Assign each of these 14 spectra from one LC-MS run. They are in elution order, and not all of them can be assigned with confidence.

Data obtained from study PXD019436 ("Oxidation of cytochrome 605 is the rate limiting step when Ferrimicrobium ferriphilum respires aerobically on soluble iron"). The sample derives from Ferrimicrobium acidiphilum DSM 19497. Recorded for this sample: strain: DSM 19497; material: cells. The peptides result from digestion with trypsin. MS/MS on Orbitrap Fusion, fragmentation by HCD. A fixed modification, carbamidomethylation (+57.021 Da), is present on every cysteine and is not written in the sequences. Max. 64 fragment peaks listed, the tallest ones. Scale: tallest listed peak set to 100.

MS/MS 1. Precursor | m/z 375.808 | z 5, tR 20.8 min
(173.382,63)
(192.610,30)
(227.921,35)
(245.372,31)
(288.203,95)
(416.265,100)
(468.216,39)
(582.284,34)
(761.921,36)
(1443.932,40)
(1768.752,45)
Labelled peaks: y2 288.203, y4 416.265
Peptide matches:
- VVITHGHHDHIGGVGALR (about even)

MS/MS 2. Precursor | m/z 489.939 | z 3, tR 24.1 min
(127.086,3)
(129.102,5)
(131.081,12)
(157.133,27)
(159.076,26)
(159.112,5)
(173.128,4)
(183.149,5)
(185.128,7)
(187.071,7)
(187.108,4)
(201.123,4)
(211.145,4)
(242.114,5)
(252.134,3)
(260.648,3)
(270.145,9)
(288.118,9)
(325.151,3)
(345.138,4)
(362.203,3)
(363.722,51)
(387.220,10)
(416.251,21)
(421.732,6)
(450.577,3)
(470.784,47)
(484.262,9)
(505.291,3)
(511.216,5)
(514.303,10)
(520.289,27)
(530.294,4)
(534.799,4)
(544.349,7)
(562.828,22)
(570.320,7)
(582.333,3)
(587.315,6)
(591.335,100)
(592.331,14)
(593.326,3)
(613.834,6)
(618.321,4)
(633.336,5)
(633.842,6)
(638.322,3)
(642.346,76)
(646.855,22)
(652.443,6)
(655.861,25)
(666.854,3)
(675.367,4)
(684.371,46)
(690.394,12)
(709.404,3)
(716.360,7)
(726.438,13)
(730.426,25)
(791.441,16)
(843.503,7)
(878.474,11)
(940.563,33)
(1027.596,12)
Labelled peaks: y6 726.438, y6++ 363.722, y9++ 534.799, y10++ 570.320, y11++ 613.834, y12++ 642.346, b2 185.128, y6-NH3 709.404, y12-H2O++ 633.336, a2 157.133, precursor-NH3+++ 484.262, y12-H2O++ isotope 633.842
Peptide matches:
- AIGSANIDPQGLRR (highly likely)
Probably mixed in: LSKPILVEGPAGTGK (3+), giving b2 201.123, y4 362.203, y6 530.294, y7 587.315, b6 652.443, y8 716.360

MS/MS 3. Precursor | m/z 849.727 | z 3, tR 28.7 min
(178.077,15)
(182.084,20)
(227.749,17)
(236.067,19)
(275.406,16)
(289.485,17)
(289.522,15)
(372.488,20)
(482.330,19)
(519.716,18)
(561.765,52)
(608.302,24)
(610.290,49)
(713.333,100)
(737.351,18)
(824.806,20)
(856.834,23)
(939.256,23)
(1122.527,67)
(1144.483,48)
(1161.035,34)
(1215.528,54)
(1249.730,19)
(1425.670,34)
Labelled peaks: y5 608.302, y6 737.351, y9 1144.483, y10 1215.528, y12 1425.670, y12++ 713.333, y20++ 1161.035, b10 1122.527, b10++ 561.765, b11++ 610.290
Peptide matches:
- PENQRPSSPEPIADEYELSTCK (highly likely)

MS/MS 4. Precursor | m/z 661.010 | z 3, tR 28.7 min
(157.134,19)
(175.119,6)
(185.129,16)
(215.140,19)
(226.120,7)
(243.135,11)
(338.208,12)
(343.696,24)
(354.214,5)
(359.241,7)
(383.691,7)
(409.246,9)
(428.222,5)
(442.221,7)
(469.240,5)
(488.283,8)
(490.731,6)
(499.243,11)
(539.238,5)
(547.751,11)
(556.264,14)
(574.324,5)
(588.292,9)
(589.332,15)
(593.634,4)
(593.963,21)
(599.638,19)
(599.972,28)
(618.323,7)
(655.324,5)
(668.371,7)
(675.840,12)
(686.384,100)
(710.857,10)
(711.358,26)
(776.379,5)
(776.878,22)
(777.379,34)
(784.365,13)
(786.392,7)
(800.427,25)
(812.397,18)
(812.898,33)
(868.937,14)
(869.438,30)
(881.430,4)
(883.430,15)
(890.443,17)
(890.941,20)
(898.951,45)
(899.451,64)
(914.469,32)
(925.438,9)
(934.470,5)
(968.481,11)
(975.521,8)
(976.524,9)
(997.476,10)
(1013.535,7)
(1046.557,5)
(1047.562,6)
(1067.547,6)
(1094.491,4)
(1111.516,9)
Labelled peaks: y1 175.119, y3 359.241, y4 488.283, y5 589.332, y6 686.384, y6++ 343.696, y7 800.427, y8 914.469, y9 1013.535, y13++ 786.392, y15++ 898.951, y15+++ 599.638, y16++ 934.470, b2 185.129, b8 968.481, b9 1067.547, y6-H2O 668.371, y15-NH3++ 890.443, a2 157.134, int(EL-CO) 215.140, int(PQ) 226.120, int(EL) 243.135, int(PQK) 354.214, int(PQKD) 469.240, int(PQKDW) 655.324, int(PQKDWE) 784.365, y15+++ isotope 599.972, y15-NH3++ isotope 890.941, y15++ isotope 899.451
Peptide matches:
- LAPQKDWEVNNPTELAR (almost certain)

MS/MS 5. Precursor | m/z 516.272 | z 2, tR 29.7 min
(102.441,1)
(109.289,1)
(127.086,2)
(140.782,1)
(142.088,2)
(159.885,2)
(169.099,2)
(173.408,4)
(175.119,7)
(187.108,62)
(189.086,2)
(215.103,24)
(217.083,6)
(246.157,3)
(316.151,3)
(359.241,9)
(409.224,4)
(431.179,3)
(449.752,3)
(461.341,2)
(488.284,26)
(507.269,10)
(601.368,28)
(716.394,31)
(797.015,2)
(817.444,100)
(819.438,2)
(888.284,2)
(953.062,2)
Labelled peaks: y1 175.119, y2 246.157, y3 359.241, y4 488.284, y5 601.368, y6 716.394, y7 817.444, y7++ 409.224, b2 215.103, b3 316.151, b4 431.179, y8-H2O++ 449.752, a2 187.108, precursor-H2O++ 507.269, int(TD-CO) 189.086, int(TD) 217.083
Peptide matches:
- DVTDIELAR (almost certain)

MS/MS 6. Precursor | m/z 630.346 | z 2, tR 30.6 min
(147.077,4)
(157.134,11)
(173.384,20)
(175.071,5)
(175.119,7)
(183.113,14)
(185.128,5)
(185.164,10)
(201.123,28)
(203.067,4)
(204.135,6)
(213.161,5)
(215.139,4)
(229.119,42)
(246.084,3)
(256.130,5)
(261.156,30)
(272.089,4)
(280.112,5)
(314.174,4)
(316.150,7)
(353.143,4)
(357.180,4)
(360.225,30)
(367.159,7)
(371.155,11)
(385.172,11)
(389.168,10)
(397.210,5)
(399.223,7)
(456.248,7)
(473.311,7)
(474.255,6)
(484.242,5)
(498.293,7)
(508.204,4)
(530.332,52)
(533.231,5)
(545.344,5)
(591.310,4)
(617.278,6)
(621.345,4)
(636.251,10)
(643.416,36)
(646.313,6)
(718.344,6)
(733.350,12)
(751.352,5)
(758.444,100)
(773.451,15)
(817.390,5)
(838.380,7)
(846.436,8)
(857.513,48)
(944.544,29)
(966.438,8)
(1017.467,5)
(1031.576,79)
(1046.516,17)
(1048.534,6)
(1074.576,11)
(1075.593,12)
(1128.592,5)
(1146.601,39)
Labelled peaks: y2 204.135, y3 261.156, y4 360.225, y5 473.311, y6 530.332, y7 643.416, y8 758.444, y9 857.513, y10 944.544, y11 1031.576, y12 1146.601, b2 229.119, b3 316.150, b6 617.278, y12-H2O 1128.592, b4-H2O 385.172, b5-H2O 484.242, a2 201.123, precursor-H2O++ 621.345, int(SS-CO) 147.077, int(SS) 175.071, int(DS) 203.067, int(DSSV) 389.168, int(DIGI) 399.223
Peptide matches:
- LDSSVDIGIVGGK (almost certain)
Probably mixed in: LVAELSLGDGER (2+), giving y1 175.119, b2 213.161, y5 533.231, y6 646.313, y7 733.350, y8 846.436, y10 1046.516

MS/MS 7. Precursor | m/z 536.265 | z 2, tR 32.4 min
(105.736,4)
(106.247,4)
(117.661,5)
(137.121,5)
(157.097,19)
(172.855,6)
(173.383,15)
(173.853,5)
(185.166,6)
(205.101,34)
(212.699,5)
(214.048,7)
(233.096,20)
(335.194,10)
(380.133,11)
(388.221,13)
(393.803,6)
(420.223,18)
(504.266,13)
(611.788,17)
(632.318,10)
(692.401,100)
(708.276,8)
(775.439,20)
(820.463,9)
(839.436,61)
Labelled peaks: y3 335.194, y6 692.401, y7 839.436, y7++ 420.223, b2 233.096, b3 380.133, y7-CH4SO 775.439, y7-CH4SO++ 388.221, a2 205.101, precursor-CH4SO++ 504.266
Peptide matches:
- TMM[Oxidation]PFLSTK (highly likely)

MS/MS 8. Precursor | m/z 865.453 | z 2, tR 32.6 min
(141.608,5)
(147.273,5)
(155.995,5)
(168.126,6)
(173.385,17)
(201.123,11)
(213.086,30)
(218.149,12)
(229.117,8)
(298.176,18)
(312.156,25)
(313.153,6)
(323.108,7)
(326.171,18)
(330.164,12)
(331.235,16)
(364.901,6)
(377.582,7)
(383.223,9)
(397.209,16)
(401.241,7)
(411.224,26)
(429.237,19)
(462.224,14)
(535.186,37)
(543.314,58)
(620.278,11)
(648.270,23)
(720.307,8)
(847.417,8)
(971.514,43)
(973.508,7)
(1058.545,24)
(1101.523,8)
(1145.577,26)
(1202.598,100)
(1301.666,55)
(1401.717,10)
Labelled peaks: y9 971.514, y10 1058.545, y11 1145.577, y12 1202.598, y13 1301.666, b2 229.117, b3 330.164, b4 429.237, b3-H2O 312.156, b4-H2O 411.224, a2 201.123, a4 401.241
Peptide matches:
- EVTVVGSSPEALVTADR (almost certain)

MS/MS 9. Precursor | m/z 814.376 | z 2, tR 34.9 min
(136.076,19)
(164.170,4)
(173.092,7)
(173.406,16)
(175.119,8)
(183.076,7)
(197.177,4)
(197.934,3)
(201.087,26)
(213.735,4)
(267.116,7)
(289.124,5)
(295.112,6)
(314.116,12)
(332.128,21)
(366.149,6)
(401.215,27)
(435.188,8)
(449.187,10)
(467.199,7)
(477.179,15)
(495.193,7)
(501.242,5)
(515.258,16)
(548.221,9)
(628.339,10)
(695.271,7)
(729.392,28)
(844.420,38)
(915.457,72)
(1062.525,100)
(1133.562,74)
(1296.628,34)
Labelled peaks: y1 175.119, y3 401.215, y4 515.258, y5 628.339, y6 729.392, y7 844.420, y8 915.457, y9 1062.525, y10 1133.562, y11 1296.628, b2 201.087, b3 332.128, b4 495.193, b2-H2O 183.076, b3-H2O 314.116, b4-H2O 477.179, b5-H2O 548.221, a2 173.092, a4 467.199, int(MY-CO) 267.116, int(MY) 295.112, int(AMY) 366.149, int(FADT) 435.188, immonium Y 136.076
Peptide matches:
- EAMYAFADTLNPER (almost certain)

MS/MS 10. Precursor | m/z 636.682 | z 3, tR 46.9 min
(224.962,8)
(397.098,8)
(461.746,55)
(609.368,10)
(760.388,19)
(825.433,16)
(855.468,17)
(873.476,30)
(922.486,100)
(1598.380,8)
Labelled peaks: y7 825.433, y8 922.486, y8++ 461.746, b7 760.388, b8 873.476, b8-H2O 855.468, int(PVGELL) 609.368
Peptide matches:
- IYTPVGELLPGMSYLVR (highly likely)

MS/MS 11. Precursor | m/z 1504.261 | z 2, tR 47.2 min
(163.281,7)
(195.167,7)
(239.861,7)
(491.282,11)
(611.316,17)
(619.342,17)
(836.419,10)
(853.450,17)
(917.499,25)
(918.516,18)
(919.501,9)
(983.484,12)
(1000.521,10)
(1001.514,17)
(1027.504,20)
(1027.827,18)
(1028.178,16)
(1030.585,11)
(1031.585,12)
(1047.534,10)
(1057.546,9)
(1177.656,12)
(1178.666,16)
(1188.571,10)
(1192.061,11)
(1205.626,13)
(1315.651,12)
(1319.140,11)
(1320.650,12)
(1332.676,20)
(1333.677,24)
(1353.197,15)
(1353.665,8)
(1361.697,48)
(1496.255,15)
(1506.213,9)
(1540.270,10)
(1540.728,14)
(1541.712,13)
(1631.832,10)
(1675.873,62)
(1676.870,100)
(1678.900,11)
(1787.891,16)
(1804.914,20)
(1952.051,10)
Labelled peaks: y5 491.282, y6 619.342, y9 917.499, y10 1030.585, y11 1177.656, y16 1675.873, b7 611.316, b9 853.450, b10 1000.521, b11 1057.546, b13 1332.676, b9-NH3 836.419, b10-NH3 983.484, b13-NH3 1315.651, y10 isotope 1031.585, y11 isotope 1178.666, b13 isotope 1333.677, y16 isotope 1676.870
Peptide matches:
- ATNPGAVLEFGFQPNDTAFLGQLQSSGIK (highly likely)

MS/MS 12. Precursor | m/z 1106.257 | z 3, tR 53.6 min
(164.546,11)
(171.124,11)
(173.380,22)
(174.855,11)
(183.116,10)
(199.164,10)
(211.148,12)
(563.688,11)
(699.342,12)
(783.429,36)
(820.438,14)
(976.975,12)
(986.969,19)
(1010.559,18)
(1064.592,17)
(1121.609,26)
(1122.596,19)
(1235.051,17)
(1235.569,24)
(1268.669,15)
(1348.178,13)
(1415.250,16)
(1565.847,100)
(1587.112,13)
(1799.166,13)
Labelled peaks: y10 1064.592, y11 1121.609, y12 1268.669, y15 1565.847, y15++ 783.429, b8 699.342, b11 1010.559
Peptide matches:
- SPGTLGADIVVGEGQSLGIPLSFGGPYLGLFAAR (about even)

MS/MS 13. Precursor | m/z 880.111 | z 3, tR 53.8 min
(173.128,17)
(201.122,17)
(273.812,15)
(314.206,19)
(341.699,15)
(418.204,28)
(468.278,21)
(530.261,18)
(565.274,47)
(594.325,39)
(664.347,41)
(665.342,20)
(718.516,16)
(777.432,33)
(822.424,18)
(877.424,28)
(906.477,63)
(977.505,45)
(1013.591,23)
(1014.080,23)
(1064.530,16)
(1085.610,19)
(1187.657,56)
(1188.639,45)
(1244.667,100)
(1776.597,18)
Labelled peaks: y4 418.204, y5 565.274, y6 664.347, y7 777.432, y8 906.477, y9 977.505, y11 1187.657, y11++ 594.325, y12 1244.667, b2 201.122, b3 314.206, b5-H2O 468.278, a2 173.128
Peptide matches:
- SLITAVDSNSCFVGPLAELVFGADR (highly likely)

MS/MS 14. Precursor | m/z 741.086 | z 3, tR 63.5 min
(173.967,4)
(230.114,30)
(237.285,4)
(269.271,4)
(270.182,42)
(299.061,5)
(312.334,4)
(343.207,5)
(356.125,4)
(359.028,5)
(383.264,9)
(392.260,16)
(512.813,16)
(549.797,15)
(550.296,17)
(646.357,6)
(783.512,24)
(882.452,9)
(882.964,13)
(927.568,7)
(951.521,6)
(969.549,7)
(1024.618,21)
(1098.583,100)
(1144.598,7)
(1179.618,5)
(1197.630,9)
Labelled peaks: y7 783.512, y7++ 392.260, y9 927.568, y10 1024.618, y10++ 512.813, b12 1197.630, b10-H2O 951.521
Peptide matches:
- ALGTPVTIESIDPGSPISVVIR (about even)